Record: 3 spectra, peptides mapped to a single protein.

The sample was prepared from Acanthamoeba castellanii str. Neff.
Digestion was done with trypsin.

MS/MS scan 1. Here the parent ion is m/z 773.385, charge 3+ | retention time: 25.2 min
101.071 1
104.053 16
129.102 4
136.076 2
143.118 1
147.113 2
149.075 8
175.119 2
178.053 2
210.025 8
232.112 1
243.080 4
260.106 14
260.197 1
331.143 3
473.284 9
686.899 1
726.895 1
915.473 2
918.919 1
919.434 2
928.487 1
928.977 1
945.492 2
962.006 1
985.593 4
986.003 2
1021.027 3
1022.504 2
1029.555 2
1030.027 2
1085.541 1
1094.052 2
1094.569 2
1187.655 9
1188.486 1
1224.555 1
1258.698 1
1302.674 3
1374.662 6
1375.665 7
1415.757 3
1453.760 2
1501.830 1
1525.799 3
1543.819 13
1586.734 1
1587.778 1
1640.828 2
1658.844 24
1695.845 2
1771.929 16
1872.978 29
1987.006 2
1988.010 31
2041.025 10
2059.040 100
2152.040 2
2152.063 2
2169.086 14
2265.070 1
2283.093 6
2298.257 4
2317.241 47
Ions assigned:
- y1, 175.119
- y4, 473.284
- y8, 985.593
- y10, 1187.655
- y11, 1302.674
- y12, 1415.757
- y13, 1543.819
- y14, 1658.844
- y15, 1771.929
- y16, 1872.978
- y17, 1988.010
- y18, 2059.040
- y18(2+), 1030.027
- y19(2+), 1094.052
- b2, 260.106
- b3, 331.143
- y13-18, 1525.799
- y14-18, 1640.828
- y16-17(2+), 928.487
- y18-18, 2041.025
- y18-18(2+), 1021.027
- y19-18, 2169.086
- y19-17(2+), 1085.541
- b2-17, 243.080
- a2, 232.112
- Imm-Q, 101.071
- Imm-M, 104.053
Top hit: MQADTIN[Deamidated]QIDSDRIKDLANR
Probability correct: 95%

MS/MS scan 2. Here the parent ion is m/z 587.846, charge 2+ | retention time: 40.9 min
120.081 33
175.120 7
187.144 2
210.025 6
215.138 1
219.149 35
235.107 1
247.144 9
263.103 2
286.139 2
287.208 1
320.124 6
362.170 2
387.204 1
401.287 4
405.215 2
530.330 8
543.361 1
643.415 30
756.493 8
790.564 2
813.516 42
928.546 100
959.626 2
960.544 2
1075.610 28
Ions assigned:
- y1, 175.120
- y3, 401.287
- y4, 530.330
- y5, 643.415
- y6, 756.493
- y7, 813.516
- y8, 928.546
- y9, 1075.610
- b2, 247.144
- b3, 362.170
- a2, 219.149
- FN[Deamidated]-28 internal, 235.107
- FN[Deamidated] internal, 263.103
- N[Deamidated]GL internal, 286.139
- FN[Deamidated]G internal, 320.124
- Imm-F, 120.081
Top hit: VFN[Deamidated]GLLELLR
Probability correct: 99%

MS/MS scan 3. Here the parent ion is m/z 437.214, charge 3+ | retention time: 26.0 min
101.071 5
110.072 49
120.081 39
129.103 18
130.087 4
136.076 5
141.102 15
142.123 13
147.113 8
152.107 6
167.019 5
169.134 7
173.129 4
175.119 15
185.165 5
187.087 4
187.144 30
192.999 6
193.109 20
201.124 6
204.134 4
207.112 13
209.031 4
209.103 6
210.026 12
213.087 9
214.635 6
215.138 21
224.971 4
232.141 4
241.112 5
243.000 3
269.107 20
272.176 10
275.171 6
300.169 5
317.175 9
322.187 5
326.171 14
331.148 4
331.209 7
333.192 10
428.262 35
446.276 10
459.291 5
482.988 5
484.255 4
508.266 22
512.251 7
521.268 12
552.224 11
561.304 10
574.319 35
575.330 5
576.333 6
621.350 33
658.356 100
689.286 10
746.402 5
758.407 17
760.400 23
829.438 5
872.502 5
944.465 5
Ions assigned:
- y1, 175.119
- y2, 322.187
- y3, 508.266
- y4, 621.350
- y5, 758.407
- y6, 829.438
- y7, 944.465
- y8(2+), 521.268
- b2, 269.107
- b5, 552.224
- b6, 689.286
- a2, 241.112
- Imm-H, 110.072
- Imm-F, 120.081
Top hit: HMPDAHLWFR
Probability correct: 99%

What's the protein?
HAM1-like N-terminal domain-containing protein (ACA1_113500, L8H497).

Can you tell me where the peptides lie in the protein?
MQADTINQIDSDRIKDLANR (87-106), VFNGLLELLR (288-297), HMPDAHLWFR (546-555).

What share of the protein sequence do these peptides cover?
6% of the protein: 40 of 685 residues.